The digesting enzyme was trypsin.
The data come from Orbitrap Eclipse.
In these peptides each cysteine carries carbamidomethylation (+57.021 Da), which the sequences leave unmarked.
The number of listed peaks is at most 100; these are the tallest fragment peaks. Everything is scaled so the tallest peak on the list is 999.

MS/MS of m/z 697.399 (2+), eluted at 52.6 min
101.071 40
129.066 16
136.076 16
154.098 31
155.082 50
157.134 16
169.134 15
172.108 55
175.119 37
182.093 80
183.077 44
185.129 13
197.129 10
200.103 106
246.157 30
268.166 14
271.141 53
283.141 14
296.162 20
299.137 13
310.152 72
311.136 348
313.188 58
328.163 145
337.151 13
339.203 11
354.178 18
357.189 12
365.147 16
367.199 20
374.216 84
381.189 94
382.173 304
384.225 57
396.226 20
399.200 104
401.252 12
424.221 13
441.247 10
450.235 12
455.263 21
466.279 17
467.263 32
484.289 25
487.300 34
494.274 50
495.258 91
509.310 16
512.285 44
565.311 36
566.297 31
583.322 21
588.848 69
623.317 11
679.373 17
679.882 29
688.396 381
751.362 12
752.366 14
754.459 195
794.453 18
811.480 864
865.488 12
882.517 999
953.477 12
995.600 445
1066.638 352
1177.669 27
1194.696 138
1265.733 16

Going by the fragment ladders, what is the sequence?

The precursor appears at m/z 697.399 with charge 2+; its neutral mass is 1392.783 Da.

y series, read from the C-terminus, starting from water plus a proton (19.018):
y1 175.119: +156.101 = R
y2 246.157: +71.038 = A
y3 374.216: +128.059 = Q
y4 487.300: +113.084 = L/I
y ion 754.459: +267.159 = an unassigned stretch
y ion 811.480: +57.021 = G
y ion 882.517: +71.037 = A
y ion 995.600: +113.083 = L/I
y ion 1066.638: +71.038 = A
y ion 1194.696: +128.058 = Q
y ion 1265.733: +71.037 = A
Gap from the last y ion to MH+: 128.06 = Q

Reading from the N-terminal end, the b series starts at a proton (1.007):
b2 200.103: +199.096 = a gap that fits A + Q (order open)
b3 328.163: +128.060 = Q
b4 399.200: +71.037 = A
b5 512.285: +113.085 = L/I
b6 583.322: +71.037 = A

These singly charged ions give only part of the sequence: QAQALAG<267.159>LQAR. L is written for L/I.

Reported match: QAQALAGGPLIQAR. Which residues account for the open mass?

267.159 = GPL (calculated 267.158)
Calculated mass 1392.784 Da; observed 1392.783 Da.

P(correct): 0.99
Fragment annotation: y1 (175.119), y2 (246.157), y3 (374.216), y4 (487.300), y7 (754.459), y8 (811.480), y9 (882.517), y10 (995.600), y11 (1066.638), y12 (1194.696), y13 (1265.733), b2 (200.103), b3 (328.163), b4 (399.200), b5 (512.285), b6 (583.322), y3-NH3 (357.189), y8-NH3 (794.453), y9-NH3 (865.488), y12-NH3 (1177.669), b2-H2O (182.093), b2-NH3 (183.077), b3-H2O (310.152), b3-NH3 (311.136), b4-H2O (381.189), b4-NH3 (382.173), b5-H2O (494.274), b5-NH3 (495.258), b6-H2O (565.311), b6-NH3 (566.297), b7-NH3 (623.317), a1 (101.071), a2 (172.108), a5 (484.289), prec-H2O 2+ (688.396), internal-AG (129.066), internal-GP (155.082), internal-AL-CO (157.134), internal-AL (185.129), internal-GPL (268.166), internal-AQA (271.141), internal-AGGP (283.141), internal-QAL (313.188), internal-AQAL (384.225)